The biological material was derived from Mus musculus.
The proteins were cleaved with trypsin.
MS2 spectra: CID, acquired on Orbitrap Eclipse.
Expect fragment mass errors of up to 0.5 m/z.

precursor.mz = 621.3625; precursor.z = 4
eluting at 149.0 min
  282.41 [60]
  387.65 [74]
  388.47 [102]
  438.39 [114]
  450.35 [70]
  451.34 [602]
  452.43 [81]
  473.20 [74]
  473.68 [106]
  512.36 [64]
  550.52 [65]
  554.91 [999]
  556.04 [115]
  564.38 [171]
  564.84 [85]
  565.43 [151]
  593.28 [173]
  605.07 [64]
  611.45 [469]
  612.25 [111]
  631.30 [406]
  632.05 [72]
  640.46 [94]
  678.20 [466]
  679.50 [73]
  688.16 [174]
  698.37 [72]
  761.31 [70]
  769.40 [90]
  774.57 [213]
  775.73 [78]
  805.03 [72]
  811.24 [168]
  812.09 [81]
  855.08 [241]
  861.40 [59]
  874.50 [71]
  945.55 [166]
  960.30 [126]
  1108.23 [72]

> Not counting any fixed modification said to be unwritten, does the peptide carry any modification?
Yes. Modification entry: a TMTpro tag on the N-terminus and a TMTpro tag on K17.

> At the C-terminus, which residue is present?
Lysine, K.

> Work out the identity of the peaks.
451.34 (y1 +K[+304.2071]); 564.38 (y2 +L); 774.57 (y4 +PL); 438.39 (y5++ +T); 631.30 (y9++); 688.16 (y10++ +L); 769.40 (y11++ +Y); 805.03 (y12++ +A); 861.40 (y13++ +L); 761.31 (b4); 874.50 (b5 +L); 945.55 (b6 +A); 554.91 (b7++ +Y); 611.45 (b8++ +L); 855.08 (b13++); 960.30 (b15++ +PL); 452.43 (y1 isotope); 775.73 (y4 isotope)

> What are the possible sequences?
[+304.2071]-LDDLLAYLPSSDTPLLK[+304.2071]
Confidence in the match: 99%